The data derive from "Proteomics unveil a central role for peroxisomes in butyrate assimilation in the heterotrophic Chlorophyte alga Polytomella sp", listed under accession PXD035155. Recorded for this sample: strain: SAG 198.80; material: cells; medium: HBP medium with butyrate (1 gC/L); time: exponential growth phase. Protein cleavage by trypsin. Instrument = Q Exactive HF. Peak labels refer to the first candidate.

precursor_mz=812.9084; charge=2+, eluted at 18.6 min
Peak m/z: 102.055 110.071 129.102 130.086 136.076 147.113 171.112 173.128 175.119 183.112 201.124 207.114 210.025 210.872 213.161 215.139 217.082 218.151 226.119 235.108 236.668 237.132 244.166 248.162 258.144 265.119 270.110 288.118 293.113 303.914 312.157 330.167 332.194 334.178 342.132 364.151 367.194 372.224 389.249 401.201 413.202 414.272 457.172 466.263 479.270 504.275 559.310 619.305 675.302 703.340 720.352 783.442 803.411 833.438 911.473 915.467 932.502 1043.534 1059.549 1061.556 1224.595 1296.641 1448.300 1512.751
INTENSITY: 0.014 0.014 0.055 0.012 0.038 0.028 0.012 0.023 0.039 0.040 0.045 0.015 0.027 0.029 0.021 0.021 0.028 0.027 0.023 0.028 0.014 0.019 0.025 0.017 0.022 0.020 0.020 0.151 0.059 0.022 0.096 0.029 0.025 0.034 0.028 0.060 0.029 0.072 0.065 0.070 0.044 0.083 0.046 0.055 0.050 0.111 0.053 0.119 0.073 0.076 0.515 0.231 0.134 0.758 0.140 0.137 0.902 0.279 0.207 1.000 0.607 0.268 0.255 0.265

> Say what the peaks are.
mz,ion
102.06,Imm-E
129.10,y1-H2O
130.09,y1-NH3
136.08,Imm-Y
147.11,y1
173.13,a2
183.11,b2-H2O
201.12,b2
207.11,int. AY-CO
213.16,int. VL
215.14,int. LT
217.08,int. SE
235.11,int. AY
265.12,int. YE-CO
270.11,int. SEA-H2O
288.12,int. SEA
293.11,int. YE
312.16,b3-H2O
330.17,b3
364.15,int. EAY
372.22,y3-NH3
389.25,y3
401.20,b4
504.28,y4
619.31,y5
675.30,b6-H2O
720.35,y6
833.44,y7
915.47,y8-NH3
932.50,y8
1043.53,y9-H2O
1061.56,y9
1224.60,y10

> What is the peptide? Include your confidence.
* ISEAYEVLTDDNKK - 99%

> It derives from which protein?
Uncharacterized protein (PPAR00522_LOCUS6461, A0A7S0URQ0, Polytomella parva), residues 108 to 121.

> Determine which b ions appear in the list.
b2, b3 and b4.

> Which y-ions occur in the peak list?
y1, y3, y4, y5, y6, y7, y8, y9 and y10.